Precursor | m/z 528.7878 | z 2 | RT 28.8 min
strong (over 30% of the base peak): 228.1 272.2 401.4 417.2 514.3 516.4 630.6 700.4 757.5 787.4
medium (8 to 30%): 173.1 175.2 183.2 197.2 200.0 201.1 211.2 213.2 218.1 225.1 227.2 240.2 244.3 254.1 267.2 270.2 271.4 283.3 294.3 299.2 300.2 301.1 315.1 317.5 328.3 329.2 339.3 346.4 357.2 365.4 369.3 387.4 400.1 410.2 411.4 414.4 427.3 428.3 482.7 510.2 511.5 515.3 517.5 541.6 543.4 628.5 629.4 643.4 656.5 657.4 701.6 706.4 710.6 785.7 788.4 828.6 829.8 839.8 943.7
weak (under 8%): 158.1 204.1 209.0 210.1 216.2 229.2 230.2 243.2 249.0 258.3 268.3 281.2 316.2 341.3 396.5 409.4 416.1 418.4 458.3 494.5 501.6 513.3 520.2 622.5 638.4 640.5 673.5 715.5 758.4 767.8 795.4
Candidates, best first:
1) VGISGEIEPR 0.99
Chemical formula: C45H77N13O16 | Calculated monoisotopic mass: 1055.5611 Da | Species: Mus musculus | Observed mass: 1055.561 Da
Peak identities: 787.4 y7, 272.2 y2, 514.3 y4, 700.4 y6, 357.2 b4, 270.2 b3, 788.4 y7 13C, 643.4 y5, 515.3 y4 13C, 175.2 y1, 656.5 b7, 543.4 b6, 701.6 y6 13C, 638.4 b7-H2O, 158.1 y1-NH3

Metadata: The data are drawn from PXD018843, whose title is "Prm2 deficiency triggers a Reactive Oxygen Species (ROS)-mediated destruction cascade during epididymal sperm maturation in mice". Species: Mus musculus. The digest was prepared with trypsin. Acquisition: CID on LTQ Orbitrap Elite. Fragments were measured at unit resolution, so match them within 0.5 m/z.